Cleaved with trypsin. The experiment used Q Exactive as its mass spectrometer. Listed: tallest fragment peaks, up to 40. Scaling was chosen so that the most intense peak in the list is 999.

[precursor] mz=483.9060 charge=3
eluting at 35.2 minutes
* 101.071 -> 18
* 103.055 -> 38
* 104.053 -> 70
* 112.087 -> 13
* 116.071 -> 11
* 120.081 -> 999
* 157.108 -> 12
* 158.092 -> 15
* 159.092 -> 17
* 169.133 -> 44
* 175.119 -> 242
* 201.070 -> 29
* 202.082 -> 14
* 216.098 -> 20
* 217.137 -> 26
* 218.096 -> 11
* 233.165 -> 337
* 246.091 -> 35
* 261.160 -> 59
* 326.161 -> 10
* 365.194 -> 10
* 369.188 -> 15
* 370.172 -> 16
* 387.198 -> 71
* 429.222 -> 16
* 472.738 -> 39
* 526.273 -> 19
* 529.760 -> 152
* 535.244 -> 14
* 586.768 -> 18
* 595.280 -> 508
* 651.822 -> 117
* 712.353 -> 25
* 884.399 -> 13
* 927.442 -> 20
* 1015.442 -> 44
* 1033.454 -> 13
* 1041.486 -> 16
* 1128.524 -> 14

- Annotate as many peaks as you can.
  101.071 -> immonium Q, 104.053 -> immonium M, 112.087 -> immonium R-NH3, 120.081 -> immonium F, 157.108 -> y1-H2O, 158.092 -> y1-NH3, 159.092 -> immonium W, 175.119 -> y1, 202.082 -> NS internal, 216.098 -> SQ internal, 218.096 -> MN-CO internal, 233.165 -> a2, 246.091 -> MN internal, 261.160 -> b2, 365.194 -> y5++, 369.188 -> y3-H2O, 370.172 -> y3-NH3, 387.198 -> y3, 429.222 -> y6++, 472.738 -> y7++, 526.273 -> y4-NH3, 529.760 -> y8++, 586.768 -> y9-NH3++, 595.280 -> y9++, 651.822 -> y10++, 712.353 -> y5-NH3, 927.442 -> y7-NH3, 1041.486 -> y8-NH3

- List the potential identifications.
  FLMNSQWRPDR
Estimated probability: 0.99

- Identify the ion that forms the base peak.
  The m/z 120.081 peak is immonium F, meaning the immonium ion of phenylalanine.